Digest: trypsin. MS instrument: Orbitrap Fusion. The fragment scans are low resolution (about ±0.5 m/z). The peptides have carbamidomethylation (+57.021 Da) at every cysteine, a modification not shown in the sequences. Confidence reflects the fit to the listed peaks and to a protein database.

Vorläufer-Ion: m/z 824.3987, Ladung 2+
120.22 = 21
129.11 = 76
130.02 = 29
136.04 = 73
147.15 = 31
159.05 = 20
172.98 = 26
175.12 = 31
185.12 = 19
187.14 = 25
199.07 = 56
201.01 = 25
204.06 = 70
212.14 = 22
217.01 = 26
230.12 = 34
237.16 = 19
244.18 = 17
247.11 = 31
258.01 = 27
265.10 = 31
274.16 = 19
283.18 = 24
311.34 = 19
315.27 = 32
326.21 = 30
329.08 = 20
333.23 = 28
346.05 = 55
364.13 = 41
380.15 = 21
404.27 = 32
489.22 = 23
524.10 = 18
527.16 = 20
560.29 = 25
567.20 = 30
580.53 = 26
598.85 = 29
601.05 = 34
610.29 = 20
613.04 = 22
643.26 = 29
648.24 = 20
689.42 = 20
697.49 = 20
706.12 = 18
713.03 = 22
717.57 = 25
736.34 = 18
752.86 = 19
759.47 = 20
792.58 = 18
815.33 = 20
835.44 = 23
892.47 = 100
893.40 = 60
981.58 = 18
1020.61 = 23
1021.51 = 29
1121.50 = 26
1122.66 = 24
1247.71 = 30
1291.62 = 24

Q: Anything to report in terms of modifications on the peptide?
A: Modifications to report: none.

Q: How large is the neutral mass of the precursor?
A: Neutral mass = 2 × (m/z − 1.00728) = 1646.783 Da.

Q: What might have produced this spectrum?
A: ESFYTKPVEYAEGK (99%)

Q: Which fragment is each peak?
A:
- immonium F, 120.22
- y1-18, 129.11
- immonium Y, 136.04
- y1, 147.15
- y2-17, 187.14
- b2-18, 199.07
- y2, 204.06
- b2, 217.01
- y3, 333.23
- b3, 364.13
- y4, 404.27
- b4, 527.16
- y5, 567.20
- b5-18, 610.29
- precursor-18^2, 815.33
- b7-18, 835.44
- y8, 892.47
- y8 13C, 893.40
- y9, 1020.61
- y10, 1121.50

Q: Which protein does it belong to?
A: Hydrogenase-2, large subunit (hybC, A0QUM7), residues 421 to 434.